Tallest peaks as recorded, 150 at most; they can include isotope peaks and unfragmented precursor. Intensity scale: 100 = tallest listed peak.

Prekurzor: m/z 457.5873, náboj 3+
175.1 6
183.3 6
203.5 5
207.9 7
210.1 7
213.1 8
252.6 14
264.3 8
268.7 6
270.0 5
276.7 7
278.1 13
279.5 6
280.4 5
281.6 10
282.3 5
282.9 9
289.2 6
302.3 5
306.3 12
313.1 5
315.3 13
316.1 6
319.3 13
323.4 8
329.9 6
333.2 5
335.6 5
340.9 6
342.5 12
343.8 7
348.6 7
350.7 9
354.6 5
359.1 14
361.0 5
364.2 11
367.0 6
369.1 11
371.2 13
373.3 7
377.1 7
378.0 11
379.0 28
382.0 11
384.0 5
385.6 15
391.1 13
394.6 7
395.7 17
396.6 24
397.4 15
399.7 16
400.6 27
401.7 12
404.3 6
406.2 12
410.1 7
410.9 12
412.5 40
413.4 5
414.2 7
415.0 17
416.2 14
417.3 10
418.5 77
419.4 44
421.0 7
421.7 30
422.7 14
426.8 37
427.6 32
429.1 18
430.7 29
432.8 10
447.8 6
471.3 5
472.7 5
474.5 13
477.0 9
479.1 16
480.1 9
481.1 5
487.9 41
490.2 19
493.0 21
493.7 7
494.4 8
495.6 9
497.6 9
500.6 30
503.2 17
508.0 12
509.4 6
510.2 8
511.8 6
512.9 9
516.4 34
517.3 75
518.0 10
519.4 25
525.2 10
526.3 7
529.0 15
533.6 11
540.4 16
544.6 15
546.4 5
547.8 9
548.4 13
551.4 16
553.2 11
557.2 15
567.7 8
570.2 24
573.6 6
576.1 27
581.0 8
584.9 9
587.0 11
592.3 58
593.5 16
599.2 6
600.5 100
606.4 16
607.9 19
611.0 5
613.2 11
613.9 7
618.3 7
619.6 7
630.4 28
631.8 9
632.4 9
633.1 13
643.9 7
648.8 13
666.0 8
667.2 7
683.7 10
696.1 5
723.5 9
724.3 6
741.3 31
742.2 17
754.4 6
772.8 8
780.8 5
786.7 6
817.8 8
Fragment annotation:
mz,ion
175.1,y_1
418.5,y_3
517.3,y_4
630.4,y_5
487.9,y_8^2
600.5,y_10^2
741.3,b_6
742.2,b_6 13C
Candidates:
#1 (cam)-NPKTDKLVNER (85%)
Modified residues: carbamidomethylation on the N-terminus | Formula: C57H99N19O20 | Calculated mass: 1369.7314 Da | Mass error: +6.3 ppm | Share of listed intensity explained: 18% | Backbone bonds with an ion: 6 of 10 | Protein match: Sodium/potassium-transporting ATPase subunit alpha-1 (Atp1a1, Q8VDN2) | Location: 838-848 | Order not fixed by the main ion series: P2-K3, T4-K6, N9-E10

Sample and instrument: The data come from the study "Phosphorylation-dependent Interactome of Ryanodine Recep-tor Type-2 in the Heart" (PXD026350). Taxonomy: Mus musculus. Recorded for this sample: material: heart ventricle lysate. Proteolytic enzyme: trypsin. Data were collected with CID fragmentation on LTQ Orbitrap Discovery. Fragment m/z values are accurate only to about 0.5.